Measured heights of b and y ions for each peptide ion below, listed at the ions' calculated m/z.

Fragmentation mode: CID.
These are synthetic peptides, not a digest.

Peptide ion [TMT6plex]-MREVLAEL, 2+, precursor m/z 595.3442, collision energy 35
373.2151 50 b4++
429.7571 110 b5++
465.2756 300 b6++
517.3118 30 b2
529.7969 999 b7++
646.3544 30 b3
745.4228 30 b4
829.4778 20 y7
858.5069 70 b5
929.5440 100 b6
1058.5865 50 b7

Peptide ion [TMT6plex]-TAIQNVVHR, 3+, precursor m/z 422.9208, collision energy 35
156.5926 20 y2++
175.1190 100 y1
206.1268 40 y3++
255.6610 40 y4++
312.1779 310 y2
376.7117 50 y6++
402.2550 340 b2
411.2463 999 y3
510.3147 170 y4
515.3391 549 b3
546.8218 110 b8++
624.3576 360 y5
643.3976 190 b4
752.4162 30 y6
757.4406 250 b5
856.5090 30 b6
955.5774 20 b7

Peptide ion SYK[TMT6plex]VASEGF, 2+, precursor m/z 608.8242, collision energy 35
223.1077 200 y2
251.1026 20 b2
352.1503 120 y3
354.2181 10 b4++
389.7367 100 b5++
433.2527 30 b6++
439.1823 460 y4
483.7765 280 y7++
497.7740 729 b7++
510.2195 260 y5
526.2847 589 b8++
565.3082 80 y8++
707.4290 509 b4
778.4661 999 b5
865.4981 460 b6
966.5458 70 y7
994.5406 200 b7
1051.5621 20 b8

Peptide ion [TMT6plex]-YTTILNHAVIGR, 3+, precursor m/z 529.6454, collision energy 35
175.1190 30 y1
232.1404 40 y2
326.6981 280 y6++
345.2245 210 y3
383.7196 160 y7++
393.2336 20 b1
440.2616 70 y8++
444.2929 719 y4
494.2812 40 b2
496.8036 20 y9++
515.3300 999 y5
536.8030 310 b7++
547.3275 10 y10++
572.3217 599 b8++
595.3289 170 b3
597.8513 30 y11++
621.8558 240 b9++
652.3889 310 y6
678.3979 50 b10++
706.9086 30 b11++
708.4130 500 b4
766.4318 210 y7
821.4970 300 b5
879.5159 40 y8
935.5400 430 b6

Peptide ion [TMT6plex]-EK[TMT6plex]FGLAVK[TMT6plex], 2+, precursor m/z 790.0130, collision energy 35
330.2363 30 y4++
359.2128 80 b1
376.2757 879 y1
475.3441 400 y2
517.3259 150 b5++
546.3813 430 y3
552.8445 240 b6++
602.3787 260 b7++
610.9102 999 y7++
659.4653 130 y4
716.4707 699 b2
863.5391 559 b3
920.5605 90 b4
1033.6447 440 b5
1104.6818 490 b6
1203.7501 619 b7
1220.8131 160 y7

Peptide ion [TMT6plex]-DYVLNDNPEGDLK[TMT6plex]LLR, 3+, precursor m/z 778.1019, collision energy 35
345.1971 115 b1
436.3181 692 y5++
508.2605 154 b2
522.3423 230 y7++
586.8636 38 y8++
607.3289 192 b3
635.3900 192 y9++
692.4115 999 y10++
720.4130 192 b4
749.9250 269 y11++
758.5450 154 y4
806.9464 38 y12++
834.4559 77 b5
863.4885 192 y13++
871.6290 115 y5
913.0227 115 y14++
949.4828 653 b6
966.5094 115 b13++
986.6560 38 y6
994.5543 230 y15++
1023.0514 77 b14++
1043.6775 154 y7
1063.5258 154 b7
1079.5934 384 b15++
1269.7728 38 y9
1289.6211 38 b9
1461.6696 154 b11

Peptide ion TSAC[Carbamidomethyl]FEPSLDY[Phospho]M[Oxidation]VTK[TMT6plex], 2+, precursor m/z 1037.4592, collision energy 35
376.2757 140 y1
420.1548 20 b4
477.3234 100 y2
567.2231 30 b5
576.3918 60 y3
641.3036 10 y8++
689.8300 110 y9++
696.2657 160 b6
723.4272 30 y4
754.3513 40 y10++
793.3185 20 b7
827.8855 70 y11++
880.3505 80 b8
907.9008 80 y12++
943.4194 150 y13++
966.4569 150 y5
986.9354 20 y14++
993.4346 200 b9
1081.4839 170 y6
1108.4615 40 b10
1194.5679 40 y7
1281.6000 90 y8
1351.4912 10 b11
1378.6527 999 y9
1498.5266 10 b12
1507.6953 60 y10
1597.5950 30 b13
1654.7637 30 y11
1698.6427 20 b14

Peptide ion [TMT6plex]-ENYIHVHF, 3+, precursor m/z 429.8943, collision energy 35
166.0863 210 y1
270.1399 120 y4++
303.1452 170 y2
326.6819 50 y5++
359.2128 240 b1
402.2136 460 y3
408.2136 709 y6++
443.7346 180 b5++
465.2350 30 y7++
473.2557 280 b2
493.2689 170 b6++
539.2725 609 y4
561.7983 999 b7++
636.3190 559 b3
652.3566 90 y5
749.4031 110 b4
985.5305 70 b6

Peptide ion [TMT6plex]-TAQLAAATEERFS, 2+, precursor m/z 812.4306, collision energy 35
253.1183 10 y2
331.2179 150 b1
384.6798 50 y6++
402.2550 240 b2
409.2194 250 y3
530.3136 609 b3
538.2620 719 y4
547.7775 40 y10++
643.3976 599 b4
647.3253 130 y12++
667.3046 140 y5
686.3751 929 b11++
714.4348 699 b5
759.9093 999 b12++
768.3522 629 y6
785.4719 649 b6
839.3893 260 y7
856.5090 470 b7
910.4265 450 y8
957.5566 220 b8
981.4636 599 y9
1086.5992 440 b9
1094.5476 370 y10
1215.6418 260 b10
1222.6062 220 y11
1293.6433 370 y12

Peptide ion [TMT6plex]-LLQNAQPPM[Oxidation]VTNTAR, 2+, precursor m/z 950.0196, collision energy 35
343.2543 62 b1
456.3383 125 b2
584.3969 125 b3
698.4398 125 b4
769.4769 187 b5
897.5355 999 b6
1002.5037 562 y9
1130.5623 62 y10
1315.6423 62 y12

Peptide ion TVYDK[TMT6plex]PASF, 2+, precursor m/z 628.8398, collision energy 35
201.1234 70 b2
253.1183 130 y2
324.1554 10 y3
364.1867 50 b3
421.2082 999 y4
447.2502 50 y6++
467.2658 60 b6++
479.2137 60 b4
502.7843 50 b7++
528.7818 270 y7++
546.3004 909 b8++
578.3160 20 y8++
778.4661 80 y5
836.4716 839 b5
893.4930 110 y6
1004.5614 30 b7
1056.5563 100 y7

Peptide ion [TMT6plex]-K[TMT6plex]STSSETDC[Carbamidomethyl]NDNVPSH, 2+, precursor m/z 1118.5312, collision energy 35
340.1616 140 y3
439.2299 20 y4
553.2729 60 y5
587.4281 90 b1
647.8482 160 b8++
668.2998 20 y6
674.4601 20 b2
727.8635 20 b9++
775.5078 40 b3
782.3428 10 y7
784.8849 40 b10++
842.3984 370 b11++
862.5399 50 b4
899.4199 819 b12++
942.3734 230 y8
948.9541 999 b13++
949.5718 689 b5
997.4805 70 b14++
1040.9965 400 b15++
1057.4004 50 y9
1078.6145 160 b6
1158.4480 40 y10
1179.6621 40 b7
1294.6891 490 b8
1374.5227 20 y12
1454.7197 30 b9
1461.5547 20 y13
1562.6023 10 y14
1568.7627 50 b10
1649.6344 30 y15
1683.7896 250 b11
1797.8325 80 b12
1896.9010 609 b13

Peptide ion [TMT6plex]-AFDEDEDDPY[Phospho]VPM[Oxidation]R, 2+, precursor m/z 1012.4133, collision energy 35
419.2071 80 y3
448.2757 20 b2
518.2755 20 y4
563.3027 130 b3
692.3453 30 b4
761.3052 10 y5
807.3722 140 b5
858.3580 739 y6
936.4148 40 b6
973.3849 220 y7
1051.4418 250 b7
1088.4119 20 y8
1166.4688 999 b8
1217.4545 30 y9
1332.4813 10 y10
1461.5239 20 y11
1506.5511 20 b10
1605.6195 90 b11